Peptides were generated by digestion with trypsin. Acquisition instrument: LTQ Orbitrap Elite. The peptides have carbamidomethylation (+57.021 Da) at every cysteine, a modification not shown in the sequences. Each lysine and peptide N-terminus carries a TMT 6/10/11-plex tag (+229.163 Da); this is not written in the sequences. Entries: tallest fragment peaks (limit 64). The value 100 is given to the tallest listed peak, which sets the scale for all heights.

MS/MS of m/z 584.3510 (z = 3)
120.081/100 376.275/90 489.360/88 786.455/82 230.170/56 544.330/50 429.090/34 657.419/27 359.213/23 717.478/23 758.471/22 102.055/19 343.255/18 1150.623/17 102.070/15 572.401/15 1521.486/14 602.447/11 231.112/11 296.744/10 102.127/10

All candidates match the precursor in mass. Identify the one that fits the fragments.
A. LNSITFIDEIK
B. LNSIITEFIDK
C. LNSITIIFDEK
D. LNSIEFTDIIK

LNSIEFTDIIK, choice D. Count the b and y ions that match: 6 for A, 4 for B, 5 for C and 8 for D.

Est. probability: 0.99
Assigned peaks:
E immonium	102.055
F immonium	120.081
tag ion	230.170
b(1)	343.255
y(1)	376.275
y(2)	489.360
b(3)	544.330
y(3)	602.447
b(4)	657.419
y(4)	717.478
b(5)	786.455